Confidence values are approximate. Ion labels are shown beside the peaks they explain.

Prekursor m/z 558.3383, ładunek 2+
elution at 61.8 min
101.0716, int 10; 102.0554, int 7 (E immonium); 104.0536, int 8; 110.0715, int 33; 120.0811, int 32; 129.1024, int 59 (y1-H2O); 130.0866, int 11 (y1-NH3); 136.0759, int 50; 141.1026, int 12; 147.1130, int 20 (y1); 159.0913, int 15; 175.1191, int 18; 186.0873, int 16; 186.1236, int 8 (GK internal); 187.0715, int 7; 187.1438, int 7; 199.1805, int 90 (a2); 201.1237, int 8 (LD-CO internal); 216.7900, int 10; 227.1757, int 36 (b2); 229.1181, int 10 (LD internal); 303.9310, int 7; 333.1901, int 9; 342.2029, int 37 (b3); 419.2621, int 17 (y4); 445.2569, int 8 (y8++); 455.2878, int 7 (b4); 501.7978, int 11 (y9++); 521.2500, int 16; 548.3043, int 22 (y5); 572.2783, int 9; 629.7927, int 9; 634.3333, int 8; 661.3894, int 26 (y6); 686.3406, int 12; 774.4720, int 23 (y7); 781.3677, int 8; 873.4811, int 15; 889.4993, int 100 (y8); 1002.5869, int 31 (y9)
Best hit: ILDLIESGKK, probability 99%
Modifications: none; Elemental formula: C50H90N12O16; Theoretical neutral mass: 1114.6598 Da; Error: +2.0 ppm; Share of listed intensity explained: 63%; Bond coverage: 7 of 9; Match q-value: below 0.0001; Protein match: Aldehyde dehydrogenase 1A1 (Aldh1a1, P24549); Protein positions: 354-363; Species: Mus musculus; Precursor neutral mass: 1114.662 Da; Residues the ladder does not order: S7-K9

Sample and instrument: The sample analysed here came from Mus musculus. Experimental condition: genotype: wild type; health: healthy. Protease for the digest: trypsin. How were the spectra acquired? On Q Exactive HF-X, using HCD.